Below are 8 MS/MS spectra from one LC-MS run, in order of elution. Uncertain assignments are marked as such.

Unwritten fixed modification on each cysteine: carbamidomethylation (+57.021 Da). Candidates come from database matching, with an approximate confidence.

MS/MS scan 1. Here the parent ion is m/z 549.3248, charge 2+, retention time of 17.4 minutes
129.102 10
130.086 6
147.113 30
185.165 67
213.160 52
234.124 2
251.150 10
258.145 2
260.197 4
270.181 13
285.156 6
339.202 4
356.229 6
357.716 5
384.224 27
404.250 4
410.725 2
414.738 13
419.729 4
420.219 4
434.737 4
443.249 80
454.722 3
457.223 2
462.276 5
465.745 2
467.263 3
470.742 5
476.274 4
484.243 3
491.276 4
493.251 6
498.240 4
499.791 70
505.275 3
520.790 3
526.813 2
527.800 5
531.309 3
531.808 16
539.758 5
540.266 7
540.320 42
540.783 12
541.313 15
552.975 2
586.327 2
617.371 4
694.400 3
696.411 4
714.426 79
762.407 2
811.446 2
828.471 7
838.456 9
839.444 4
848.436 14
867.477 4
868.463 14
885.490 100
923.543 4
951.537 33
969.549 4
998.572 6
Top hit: VLGNPGRGSIK (confidence 99%)
Calculated monoisotopic mass: 1096.6353 Da
Fragment annotation: 129.102 y1-H2O, 130.086 y1-NH3, 147.113 y1, 185.165 a2, 213.160 b2, 258.145 int GSI, 260.197 y2, 270.181 b3, 285.156 int LGN, 356.229 a4, 357.716 y7++, 384.224 b4, 404.250 y4, 410.725 b9-H2O++, 414.738 y8++, 419.729 b9++, 434.737 y9-NH3++, 443.249 y9++, 467.263 b10-H2O++, 476.274 b10++, 491.276 y10-NH3++, 499.791 y10++, 540.320 precursor-H2O++, 617.371 y6, 694.400 b7, 696.411 y7-H2O, 714.426 y7, 811.446 y8-NH3, 828.471 y8, 838.456 b9, 867.477 y9-H2O, 868.463 y9-NH3, 885.490 y9, 923.543 a10, 951.537 b10, 998.572 y10

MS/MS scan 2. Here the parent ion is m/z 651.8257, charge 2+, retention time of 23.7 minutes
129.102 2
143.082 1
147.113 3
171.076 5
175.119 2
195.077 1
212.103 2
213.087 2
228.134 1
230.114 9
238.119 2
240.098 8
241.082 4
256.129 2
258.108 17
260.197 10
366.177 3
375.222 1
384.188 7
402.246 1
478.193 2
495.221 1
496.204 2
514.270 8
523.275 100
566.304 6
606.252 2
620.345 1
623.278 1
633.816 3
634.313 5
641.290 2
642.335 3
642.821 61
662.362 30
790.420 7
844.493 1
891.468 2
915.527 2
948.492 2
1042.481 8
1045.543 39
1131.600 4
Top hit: QEPGTQPYNIR (confidence 99%)
Calculated monoisotopic mass: 1301.6364 Da
Fragment annotation: 175.119 y1, 228.134 int NI, 230.114 a2, 238.119 int PGT-H2O, 240.098 b2-H2O, 241.082 b2-NH3, 256.129 int PGT, 258.108 b2, 384.188 int PGTQ, 402.246 y3, 495.221 b5-H2O, 496.204 b5-NH3, 514.270 y9-H2O++, 523.275 y9++, 623.278 b6-H2O, 641.290 b6, 642.821 precursor-H2O++, 662.362 y5, 790.420 y6, 891.468 y7, 948.492 y8, 1045.543 y9

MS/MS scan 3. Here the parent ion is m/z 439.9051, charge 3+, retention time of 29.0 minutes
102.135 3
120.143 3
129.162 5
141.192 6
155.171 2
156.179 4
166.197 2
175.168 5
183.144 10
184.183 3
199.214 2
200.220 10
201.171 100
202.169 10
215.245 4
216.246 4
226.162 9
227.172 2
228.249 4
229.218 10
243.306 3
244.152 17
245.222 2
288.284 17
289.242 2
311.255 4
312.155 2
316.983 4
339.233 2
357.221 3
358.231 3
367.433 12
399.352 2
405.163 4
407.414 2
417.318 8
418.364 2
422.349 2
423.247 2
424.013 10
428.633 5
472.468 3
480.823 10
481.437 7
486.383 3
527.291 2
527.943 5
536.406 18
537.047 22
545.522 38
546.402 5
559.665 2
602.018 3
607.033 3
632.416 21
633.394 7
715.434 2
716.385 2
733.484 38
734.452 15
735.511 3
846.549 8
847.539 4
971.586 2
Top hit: DLENITSKEIR (confidence 60%)
Fragment annotation: 716.385 y6-NH3

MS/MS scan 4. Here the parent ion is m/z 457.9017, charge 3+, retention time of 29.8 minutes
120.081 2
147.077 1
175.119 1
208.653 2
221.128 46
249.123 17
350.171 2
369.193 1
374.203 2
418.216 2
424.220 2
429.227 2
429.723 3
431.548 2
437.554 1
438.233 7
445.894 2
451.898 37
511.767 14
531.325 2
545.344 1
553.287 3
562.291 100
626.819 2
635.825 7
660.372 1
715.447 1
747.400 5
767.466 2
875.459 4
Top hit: TFTFQSEDLKR (confidence 99%)
Calculated monoisotopic mass: 1370.6830 Da
Fragment annotation: 120.081 immonium F, 175.119 y1, 208.653 y3++, 221.128 a2, 249.123 b2, 350.171 b3, 374.203 y6++, 424.220 y10+++, 429.227 y7-H2O++, 429.723 y7-NH3++, 438.233 y7++, 451.898 precursor-H2O+++, 511.767 y8++, 531.325 y4, 553.287 y9-H2O++, 562.291 y9++, 626.819 y10-H2O++, 635.825 y10++, 660.372 y5, 747.400 y6, 875.459 y7

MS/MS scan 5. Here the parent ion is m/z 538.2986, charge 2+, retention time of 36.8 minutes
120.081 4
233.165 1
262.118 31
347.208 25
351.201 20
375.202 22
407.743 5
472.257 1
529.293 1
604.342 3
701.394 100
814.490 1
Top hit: GGFIPGSLTAR (confidence 90%)
Calculated monoisotopic mass: 1074.5822 Da
Fragment annotation: 120.081 immonium F, 262.118 b3, 347.208 y3, 351.201 y7++, 375.202 b4, 407.743 y8++, 472.257 b5, 529.293 precursor-H2O++, 604.342 y6, 701.394 y7

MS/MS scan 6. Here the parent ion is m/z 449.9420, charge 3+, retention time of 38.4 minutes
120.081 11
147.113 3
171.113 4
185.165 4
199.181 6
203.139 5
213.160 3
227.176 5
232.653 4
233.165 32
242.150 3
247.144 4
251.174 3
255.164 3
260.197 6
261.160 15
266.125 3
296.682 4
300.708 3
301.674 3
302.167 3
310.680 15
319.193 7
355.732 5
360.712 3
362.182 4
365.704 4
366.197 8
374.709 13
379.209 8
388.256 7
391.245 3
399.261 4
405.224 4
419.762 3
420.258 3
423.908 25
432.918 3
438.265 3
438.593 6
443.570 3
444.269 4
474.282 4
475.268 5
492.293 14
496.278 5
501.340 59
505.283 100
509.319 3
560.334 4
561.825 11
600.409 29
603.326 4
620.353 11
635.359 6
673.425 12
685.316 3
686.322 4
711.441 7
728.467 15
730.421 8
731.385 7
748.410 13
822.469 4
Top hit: QHILQQVLQLK (confidence 99%)
Calculated monoisotopic mass: 1346.8034 Da
Fragment annotation: 147.113 y1, 185.165 int VL-CO, 199.181 int IL-CO, 213.160 int VL, 227.176 int IL, 242.150 int LQ, 251.174 y4++, 260.197 y2, 266.125 b2, 300.708 y5++, 301.674 b5-H2O++, 302.167 b5-NH3++, 310.680 b5++, 362.182 b3-NH3, 365.704 b6-H2O++, 366.197 b6-NH3++, 374.709 b6++, 379.209 b3, 388.256 y3, 420.258 y7-NH3++, 444.269 precursor-NH3+++, 474.282 b4-H2O, 475.268 b4-NH3, 492.293 b4, 501.340 y4, 600.409 y5, 603.326 b5-NH3, 620.353 b5, 711.441 y6-NH3, 728.467 y6, 731.385 b6-NH3, 748.410 b6

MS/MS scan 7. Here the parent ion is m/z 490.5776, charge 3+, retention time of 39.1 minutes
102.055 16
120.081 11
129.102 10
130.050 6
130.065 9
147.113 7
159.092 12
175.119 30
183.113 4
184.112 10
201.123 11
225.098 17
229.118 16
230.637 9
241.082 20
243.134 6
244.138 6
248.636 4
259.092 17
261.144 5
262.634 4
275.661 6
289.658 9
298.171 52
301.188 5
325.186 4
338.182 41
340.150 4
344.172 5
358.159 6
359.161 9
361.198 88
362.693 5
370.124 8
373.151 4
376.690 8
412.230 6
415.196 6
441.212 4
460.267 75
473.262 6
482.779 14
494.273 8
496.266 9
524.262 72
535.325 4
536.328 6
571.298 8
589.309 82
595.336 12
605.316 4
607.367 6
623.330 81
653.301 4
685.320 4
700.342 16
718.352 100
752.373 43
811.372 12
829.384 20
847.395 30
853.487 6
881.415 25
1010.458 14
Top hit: SHLWVEEEVWR (confidence 99%)
Calculated monoisotopic mass: 1468.7099 Da
Fragment annotation: 102.055 immonium E, 159.092 immonium W, 175.119 y1, 201.123 int VE-CO, 225.098 b2, 229.118 int VE, 230.637 y3++, 241.082 int EE-H2O, 259.092 int EE, 262.634 b4++, 338.182 b3, 340.150 int VEE-H2O, 344.172 y2-NH3, 358.159 int VEE, 361.198 y2, 376.690 b6++, 415.196 y6-H2O++, 441.212 b7++, 460.267 y3, 496.266 a4, 524.262 b4, 571.298 y4-H2O, 589.309 y4, 595.336 a5, 605.316 b5-H2O, 623.330 b5, 700.342 y5-H2O, 718.352 y5, 752.373 b6, 829.384 y6-H2O, 847.395 y6, 881.415 b7, 1010.458 b8

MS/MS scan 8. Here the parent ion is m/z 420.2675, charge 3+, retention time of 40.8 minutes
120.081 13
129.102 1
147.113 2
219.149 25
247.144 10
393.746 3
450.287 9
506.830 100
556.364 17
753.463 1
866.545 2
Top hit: FVLLAREGLLK (confidence 99%)
Calculated monoisotopic mass: 1257.7809 Da
Fragment annotation: 120.081 immonium F, 129.102 y1-H2O, 147.113 y1, 219.149 a2, 247.144 b2, 393.746 y7++, 450.287 y8++, 506.830 y9++, 556.364 y10++

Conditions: Recorded for this sample: run type: standard. Fragmentation mode: HCD. Material: synthetic peptides.